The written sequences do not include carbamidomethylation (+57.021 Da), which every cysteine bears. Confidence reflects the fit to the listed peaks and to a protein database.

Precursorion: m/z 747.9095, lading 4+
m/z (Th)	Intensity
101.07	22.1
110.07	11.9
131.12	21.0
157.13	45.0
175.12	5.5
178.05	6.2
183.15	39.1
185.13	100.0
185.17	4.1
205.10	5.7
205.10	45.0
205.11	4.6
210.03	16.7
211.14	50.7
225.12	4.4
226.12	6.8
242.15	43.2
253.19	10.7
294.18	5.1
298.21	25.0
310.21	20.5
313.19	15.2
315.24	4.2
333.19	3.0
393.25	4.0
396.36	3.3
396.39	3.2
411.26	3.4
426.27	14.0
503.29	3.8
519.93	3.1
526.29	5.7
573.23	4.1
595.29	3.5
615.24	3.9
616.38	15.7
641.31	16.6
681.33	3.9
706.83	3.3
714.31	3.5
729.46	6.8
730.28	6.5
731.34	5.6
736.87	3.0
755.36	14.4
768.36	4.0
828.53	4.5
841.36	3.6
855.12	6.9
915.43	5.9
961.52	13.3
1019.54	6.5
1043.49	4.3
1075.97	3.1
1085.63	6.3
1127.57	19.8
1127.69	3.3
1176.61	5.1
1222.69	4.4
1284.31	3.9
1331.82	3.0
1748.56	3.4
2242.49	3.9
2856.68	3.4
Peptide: IALQPLVTDDPTQVHHHQEVILVQTR as its M+1 isotope
Conf.: highly likely, 90%
Lower-ranked matches: -
Elemental formula: C132H215N39O40 | Monoisotopic mass: 2986.5989 Da | Protein match: Transcriptional repressor protein YY1 (YY1, P25490) | Position in protein: 84-109 | Protein's organism: Homo sapiens | Neutral mass: 2987.609 Da (M+1 peak) | Order not fixed by the main ion series: I1-A2, P5-L6, V7-D10, P11-H16, Q18-E19, V23-T25
Matched peaks:
185.13  b(2)
157.13  a(2)
298.21  b(3)
101.07  Imm-Q
310.21  internal PLV
641.31  internal PLVTDD
616.38  y(5)
313.19  internal ALQ
426.27  b(4)
961.52  y(16) 2+
110.07  Imm-H
729.46  y(6)
1085.63  y(9)
526.29  internal PLVTD
175.12  y(1)
1176.61  y(20) 2+
828.53  y(7)
1222.69  y(10)
503.29  y(4)
411.26  internal PLVT

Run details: Sample organism: Homo sapiens. Conditions of this sample: strain: U2OS; material: cells; method: Q Exactive HF; fraction: F4. Ion dissociation was performed by HCD.